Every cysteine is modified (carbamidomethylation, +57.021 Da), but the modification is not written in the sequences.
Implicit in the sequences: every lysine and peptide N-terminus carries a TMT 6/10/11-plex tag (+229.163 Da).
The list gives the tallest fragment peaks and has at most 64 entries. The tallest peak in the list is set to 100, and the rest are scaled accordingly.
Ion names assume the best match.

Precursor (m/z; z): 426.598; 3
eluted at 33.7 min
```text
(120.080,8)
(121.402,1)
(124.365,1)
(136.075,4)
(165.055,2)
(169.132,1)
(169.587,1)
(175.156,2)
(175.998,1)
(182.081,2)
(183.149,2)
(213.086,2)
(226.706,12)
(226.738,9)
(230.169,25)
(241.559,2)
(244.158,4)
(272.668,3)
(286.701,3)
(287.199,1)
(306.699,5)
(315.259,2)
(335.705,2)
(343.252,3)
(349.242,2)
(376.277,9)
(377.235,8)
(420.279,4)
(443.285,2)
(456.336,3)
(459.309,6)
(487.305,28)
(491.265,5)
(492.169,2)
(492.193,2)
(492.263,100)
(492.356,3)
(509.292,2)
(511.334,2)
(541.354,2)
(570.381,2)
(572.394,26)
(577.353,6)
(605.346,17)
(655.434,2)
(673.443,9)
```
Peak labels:
- immonium F, 120.080
- intact tag, 230.169
- y3^2, 286.701
- y3^2+i, 287.199
- a1, 349.242
- y1, 376.277
- b1, 377.235
- y2, 459.309
- b2, 492.263
- y3, 572.394
- a3, 577.353
- b3, 605.346
- y4-18, 655.434
- y4, 673.443
Peptide candidates:
1. FDITLT[Dehydrated]K (confidence 90%)
Modifications: dehydration on T6 | Elemental formula: C55[13C]8H102N10[15N]2O15 | Intensity explained: 66% | Cleavages seen: 6 of 6 | Observed mass: 1276.772 Da

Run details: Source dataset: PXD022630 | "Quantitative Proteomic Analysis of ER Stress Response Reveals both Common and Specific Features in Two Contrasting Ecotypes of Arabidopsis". Material from Arabidopsis thaliana was analysed. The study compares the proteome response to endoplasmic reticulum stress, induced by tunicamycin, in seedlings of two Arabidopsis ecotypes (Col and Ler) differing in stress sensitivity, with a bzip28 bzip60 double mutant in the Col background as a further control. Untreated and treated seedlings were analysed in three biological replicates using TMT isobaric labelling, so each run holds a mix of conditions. The sample: material: whole seedlings. Digestion: trypsin. How were the spectra acquired? On Q Exactive, using HCD.